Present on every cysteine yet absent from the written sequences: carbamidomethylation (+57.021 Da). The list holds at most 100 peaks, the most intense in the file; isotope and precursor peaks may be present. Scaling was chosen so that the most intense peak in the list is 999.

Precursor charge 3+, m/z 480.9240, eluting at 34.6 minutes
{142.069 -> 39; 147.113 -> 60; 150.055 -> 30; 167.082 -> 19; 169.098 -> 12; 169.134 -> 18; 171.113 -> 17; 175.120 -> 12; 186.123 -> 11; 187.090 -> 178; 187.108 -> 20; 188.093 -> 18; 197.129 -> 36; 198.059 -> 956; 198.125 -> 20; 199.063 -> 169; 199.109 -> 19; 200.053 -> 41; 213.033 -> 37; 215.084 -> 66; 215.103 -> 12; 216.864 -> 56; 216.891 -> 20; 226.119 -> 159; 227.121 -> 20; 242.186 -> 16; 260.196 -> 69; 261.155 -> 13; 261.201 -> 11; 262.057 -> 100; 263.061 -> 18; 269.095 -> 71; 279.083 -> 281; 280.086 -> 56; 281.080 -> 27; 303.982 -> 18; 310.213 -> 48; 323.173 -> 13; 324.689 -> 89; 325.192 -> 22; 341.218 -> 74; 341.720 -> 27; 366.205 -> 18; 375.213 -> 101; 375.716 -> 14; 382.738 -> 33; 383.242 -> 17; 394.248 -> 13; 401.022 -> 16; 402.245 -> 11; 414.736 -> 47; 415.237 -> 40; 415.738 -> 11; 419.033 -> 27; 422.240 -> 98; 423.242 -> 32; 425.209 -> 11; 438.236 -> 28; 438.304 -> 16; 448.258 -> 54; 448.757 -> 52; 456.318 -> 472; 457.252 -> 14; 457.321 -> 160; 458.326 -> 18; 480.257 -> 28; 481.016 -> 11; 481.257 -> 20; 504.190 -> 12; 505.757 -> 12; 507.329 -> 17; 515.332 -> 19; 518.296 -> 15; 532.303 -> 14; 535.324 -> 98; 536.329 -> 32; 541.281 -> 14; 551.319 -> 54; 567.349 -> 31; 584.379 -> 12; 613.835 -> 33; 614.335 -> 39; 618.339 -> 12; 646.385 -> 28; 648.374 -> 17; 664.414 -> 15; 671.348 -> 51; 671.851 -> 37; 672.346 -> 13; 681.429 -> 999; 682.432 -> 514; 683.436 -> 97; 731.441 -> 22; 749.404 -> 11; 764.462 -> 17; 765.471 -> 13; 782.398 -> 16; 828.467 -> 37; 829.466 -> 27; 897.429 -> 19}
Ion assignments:
y1	147.113
y2	261.155
y9++	532.303
y10++	613.835
y11++	671.348
b2	215.103
a2	187.108
y10++ isotope	614.335
y11++ isotope	671.851
y11++ 2nd isotope	672.346
Interpretation: VDYLRPHDIANK
How sure: 90%
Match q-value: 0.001
Protein's organism: Danio rerio
Observed mass: 1439.750 Da

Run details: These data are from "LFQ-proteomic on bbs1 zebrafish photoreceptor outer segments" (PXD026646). Organism(s): Danio rerio. Recorded for this sample: material: photoreceptor outer segments (retina); genotype: bbs1 knockout; time: adult, 5 months; extract: sucrose gradient enriched outer segments. The digestion used trypsin. Note that the data were acquired on Q Exactive HF with HCD fragmentation.